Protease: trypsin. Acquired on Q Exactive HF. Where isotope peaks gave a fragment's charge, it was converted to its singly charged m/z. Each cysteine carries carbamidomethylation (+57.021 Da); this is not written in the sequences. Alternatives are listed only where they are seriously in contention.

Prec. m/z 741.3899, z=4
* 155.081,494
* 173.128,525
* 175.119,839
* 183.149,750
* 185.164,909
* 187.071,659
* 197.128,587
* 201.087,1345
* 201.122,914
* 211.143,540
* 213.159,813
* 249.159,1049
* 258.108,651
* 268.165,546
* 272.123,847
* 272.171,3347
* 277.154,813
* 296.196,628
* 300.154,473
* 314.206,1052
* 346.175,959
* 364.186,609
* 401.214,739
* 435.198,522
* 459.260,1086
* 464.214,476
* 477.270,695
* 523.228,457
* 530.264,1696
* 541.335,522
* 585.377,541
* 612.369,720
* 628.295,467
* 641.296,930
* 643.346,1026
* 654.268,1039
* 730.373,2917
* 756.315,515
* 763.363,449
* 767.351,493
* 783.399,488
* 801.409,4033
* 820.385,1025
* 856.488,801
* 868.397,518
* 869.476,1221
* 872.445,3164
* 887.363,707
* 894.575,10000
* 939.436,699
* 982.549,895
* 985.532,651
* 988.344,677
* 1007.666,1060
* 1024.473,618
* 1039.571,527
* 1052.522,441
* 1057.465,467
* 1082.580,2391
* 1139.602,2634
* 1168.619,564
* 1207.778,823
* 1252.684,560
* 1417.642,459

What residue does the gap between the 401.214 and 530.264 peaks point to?
The spacing of 129.050 matches glutamate (E), whose residue mass is 129.043.

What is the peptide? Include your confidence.
VLSQLAEQLGEAEAAAELGPLAASLEEPR
ID confidence: 99%

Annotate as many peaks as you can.
internal GP at 155.081; internal LS-CO at 173.128; y1 at 175.119; internal PL-CO at 183.149; a2 at 185.164; internal GE at 187.071; internal AE at 201.087; internal LS at 201.122; internal PL at 211.143; b2 at 213.159; internal EQ at 258.108; internal LGP at 268.165; internal AEA at 272.123; y2 at 272.171; internal LGE at 300.154; y3 at 401.214; y4 at 530.264; b5 at 541.335; b6 at 612.369; y5 at 643.346; y6 at 730.373; y7-H2O at 783.399; y7 at 801.409; b8 at 869.476; y8 at 872.445; b9 at 982.549; y9 at 985.532; b10 at 1039.571; y10 at 1082.580; y11 at 1139.602; b11 at 1168.619; y12 at 1252.684